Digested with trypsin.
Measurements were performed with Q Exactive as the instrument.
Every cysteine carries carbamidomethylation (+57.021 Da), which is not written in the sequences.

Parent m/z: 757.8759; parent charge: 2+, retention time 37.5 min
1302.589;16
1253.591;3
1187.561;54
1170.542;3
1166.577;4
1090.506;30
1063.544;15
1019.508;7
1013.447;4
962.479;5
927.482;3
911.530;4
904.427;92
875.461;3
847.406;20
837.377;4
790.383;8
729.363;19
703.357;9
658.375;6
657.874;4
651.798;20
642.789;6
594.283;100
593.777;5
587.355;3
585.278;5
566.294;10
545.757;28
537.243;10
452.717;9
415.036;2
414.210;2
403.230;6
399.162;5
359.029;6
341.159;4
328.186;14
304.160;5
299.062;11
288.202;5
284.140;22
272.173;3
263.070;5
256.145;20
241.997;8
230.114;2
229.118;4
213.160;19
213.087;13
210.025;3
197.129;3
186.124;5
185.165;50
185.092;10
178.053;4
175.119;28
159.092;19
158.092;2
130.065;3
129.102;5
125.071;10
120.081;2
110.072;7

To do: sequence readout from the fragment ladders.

With a charge of 2+, the precursor at m/z 757.8759 amounts to 1513.737 Da as a neutral molecule.

y ladder, starting at 19.018 for water plus a proton, read from the C-terminus:
y1 175.119: +156.101 = R
y2 304.160: +129.041 = E
y3 403.230: +99.070 = V
y4 566.294: +163.064 = Y
y5 703.357: +137.063 = H
y6 790.383: +87.026 = S
y7 847.406: +57.023 = G
y8 904.427: +57.021 = G
y9 1090.506: +186.079 = W
y10 1187.561: +97.055 = P
y11 1302.589: +115.028 = D
Last y ion to whole peptide (MH+): 212.16 = a gap that may be L/I + V (this step gives no order)

The b series is read from the N-terminus and starts from a proton (1.007):
b2 213.160: +212.153 = a gap that may be L/I + V (this step gives no order)
b3 328.186: +115.026 = D

What the steps support is <gap 212.153>DPWGGSHYVER; they leave the rest open.

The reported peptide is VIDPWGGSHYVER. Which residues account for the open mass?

The gap of 212.153 is VI, calculated 212.152.
Whole peptide: calculated 1513.731 Da, measured 1513.737.

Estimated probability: 99%
Peak labels:
y10(2+)	594.283
y8	904.427
y10	1187.561
a2	185.165
y9	1090.506
y9(2+)	545.757
y1	175.119
internal-PW	284.140
internal-PW-28	256.145
y11(2+)	651.798
y7	847.406
Imm-W	159.092
b2	213.160
y11	1302.589
b3	328.186
internal-DP	213.087
y9-17(2+)	537.243
y4	566.294
internal-DP-28	185.092
y5	703.357
y8(2+)	452.717
y6	790.383
Imm-H	110.072
y3	403.230
y11-18(2+)	642.789
y2	304.160
y10-18(2+)	585.278
internal-PWG	341.159
internal-ID	229.118
y10-17	1170.542
y1-17	158.092